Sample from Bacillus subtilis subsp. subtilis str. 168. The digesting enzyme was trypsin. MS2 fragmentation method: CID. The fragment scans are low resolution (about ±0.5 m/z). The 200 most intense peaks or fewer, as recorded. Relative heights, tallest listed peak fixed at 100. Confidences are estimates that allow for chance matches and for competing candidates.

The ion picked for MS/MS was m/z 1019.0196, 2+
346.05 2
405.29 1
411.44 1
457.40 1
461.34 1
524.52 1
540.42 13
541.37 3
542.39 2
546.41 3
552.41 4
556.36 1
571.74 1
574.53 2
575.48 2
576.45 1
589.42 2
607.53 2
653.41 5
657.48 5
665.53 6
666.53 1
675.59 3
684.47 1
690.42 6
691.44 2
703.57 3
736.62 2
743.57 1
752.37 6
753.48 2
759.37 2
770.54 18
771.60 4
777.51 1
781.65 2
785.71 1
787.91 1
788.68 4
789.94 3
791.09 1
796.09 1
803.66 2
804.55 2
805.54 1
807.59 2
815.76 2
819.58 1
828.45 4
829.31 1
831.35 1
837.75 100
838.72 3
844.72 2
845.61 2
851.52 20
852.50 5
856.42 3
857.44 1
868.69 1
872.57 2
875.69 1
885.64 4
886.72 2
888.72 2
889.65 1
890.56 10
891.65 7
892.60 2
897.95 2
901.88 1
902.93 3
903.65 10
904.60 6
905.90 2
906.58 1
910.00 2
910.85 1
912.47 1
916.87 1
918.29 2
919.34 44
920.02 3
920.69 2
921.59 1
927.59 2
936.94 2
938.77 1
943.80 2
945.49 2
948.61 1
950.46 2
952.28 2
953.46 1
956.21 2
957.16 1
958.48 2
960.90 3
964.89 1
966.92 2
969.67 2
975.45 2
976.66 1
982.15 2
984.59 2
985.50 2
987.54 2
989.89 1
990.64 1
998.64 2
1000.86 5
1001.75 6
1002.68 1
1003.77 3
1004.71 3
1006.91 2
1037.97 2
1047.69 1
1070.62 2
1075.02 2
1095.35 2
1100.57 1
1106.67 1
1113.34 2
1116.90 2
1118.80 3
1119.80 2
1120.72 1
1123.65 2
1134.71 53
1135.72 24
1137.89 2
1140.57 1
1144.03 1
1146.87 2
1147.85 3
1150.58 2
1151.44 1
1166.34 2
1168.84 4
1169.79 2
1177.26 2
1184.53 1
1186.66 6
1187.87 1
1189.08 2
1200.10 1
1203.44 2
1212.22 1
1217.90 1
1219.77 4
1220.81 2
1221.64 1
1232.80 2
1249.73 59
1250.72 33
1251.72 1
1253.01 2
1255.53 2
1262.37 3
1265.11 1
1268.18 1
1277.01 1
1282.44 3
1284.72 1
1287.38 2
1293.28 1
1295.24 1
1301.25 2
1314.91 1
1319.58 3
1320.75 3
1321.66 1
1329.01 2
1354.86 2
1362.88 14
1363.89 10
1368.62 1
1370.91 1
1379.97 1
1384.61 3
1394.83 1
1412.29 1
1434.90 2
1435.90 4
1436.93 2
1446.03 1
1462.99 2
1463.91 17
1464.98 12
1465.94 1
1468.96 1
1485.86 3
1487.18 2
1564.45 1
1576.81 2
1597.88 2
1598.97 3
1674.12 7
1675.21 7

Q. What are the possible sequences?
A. VTYPITIDPSVWIFDDR (almost certain)

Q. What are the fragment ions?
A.
552.41  y4
665.53  y5 +I
851.52  y6 +W
1134.71  y9 +PSV
1249.73  y10 +D
1362.88  y11 +I
1463.91  y12 +T
1674.12  y14 +PI
837.75  y14^2+
919.34  y15^2+ +Y
969.67  y16^2+ +T
574.53  b5
675.59  b6 +T
788.68  b7 +I
903.65  b8 +D
1485.86  b13
1232.80  y10-NH3
657.48  b6-H2O
770.54  b7-H2O
885.64  b8-H2O
1168.84  b11-H2O
546.41  a5
666.53  y5 M+1
852.50  y6 M+1
886.72  b8-H2O M+1
904.60  b8 M+1
1135.72  y9 M+1
1169.79  b11-H2O M+1
1250.72  y10 M+1
1363.89  y11 M+1
1464.98  y12 M+1
1675.21  y14 M+1

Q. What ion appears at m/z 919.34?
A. The signal at m/z 919.34 is annotated y15^2+: the last 15 residues (YPITIDPSVWIFDDR), charge 2+.